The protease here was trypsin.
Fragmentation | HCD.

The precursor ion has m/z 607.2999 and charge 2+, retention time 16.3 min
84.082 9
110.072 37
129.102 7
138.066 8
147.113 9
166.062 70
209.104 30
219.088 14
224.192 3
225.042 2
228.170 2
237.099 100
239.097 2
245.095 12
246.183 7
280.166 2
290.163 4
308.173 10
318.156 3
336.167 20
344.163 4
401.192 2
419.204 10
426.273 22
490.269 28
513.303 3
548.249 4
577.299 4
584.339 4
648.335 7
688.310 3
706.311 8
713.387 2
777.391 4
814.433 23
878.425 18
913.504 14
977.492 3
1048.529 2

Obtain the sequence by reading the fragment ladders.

The precursor ion (m/z 607.2999, charge 2+) has a neutral mass of 1212.585 Da.

Take water plus a proton (19.018) as the start and read the y series from the C-terminus:
y1 147.113: +128.095 = K
y2 246.183: +99.070 = V
y4 490.269: +244.086 = perhaps D + E, or M(+15.99) + P (order unknown)
y5 577.299: +87.030 = S
y6 648.335: +71.036 = A
y7 777.391: +129.056 = E
y8 878.425: +101.034 = T
y9 977.492: +99.067 = V
y10 1048.529: +71.037 = A
Delta mass, final y ion to intact peptide (MH+): 165.06 = H with the terminal +27.99

Reading from the N-terminal end, the b series starts at a proton (1.007):
b1 166.062: +165.055 = H with the terminal +27.99
b2 237.099: +71.037 = A
b3 336.167: +99.068 = V

So far the sequence reads [+27.9949]-HAVTEAS(244.086 Da)VK, with masses in place of the unread parts.

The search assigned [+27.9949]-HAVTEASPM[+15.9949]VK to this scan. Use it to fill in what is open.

- PM[+15.9949]: calculated 244.088, observed 244.086
The peptide's calculated mass is 1212.581 Da.

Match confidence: 90%
Fragment annotation: 147.113 y(1) | 246.183 y(2) | 490.269 y(4) | 577.299 y(5) | 648.335 y(6) | 777.391 y(7) | 878.425 y(8) | 977.492 y(9) | 1048.529 y(10) | 166.062 b(1) | 237.099 b(2) | 336.167 b(3) | 129.102 y(1)-H2O | 228.170 y(2)-H2O | 426.273 y(4)-CH4SO | 513.303 y(5)-CH4SO | 584.339 y(6)-CH4SO | 713.387 y(7)-CH4SO | 814.433 y(8)-CH4SO | 913.504 y(9)-CH4SO | 219.088 b(2)-H2O | 318.156 b(3)-H2O | 419.204 b(4)-H2O | 548.249 b(5)-H2O | 706.311 b(7)-H2O | 138.066 a(1) | 209.104 a(2) | 308.173 a(3) | 245.095 internal-PM[+15.9949] | 344.163 internal-PM[+15.9949]V | 84.082 imm K-NH3 | 110.072 imm H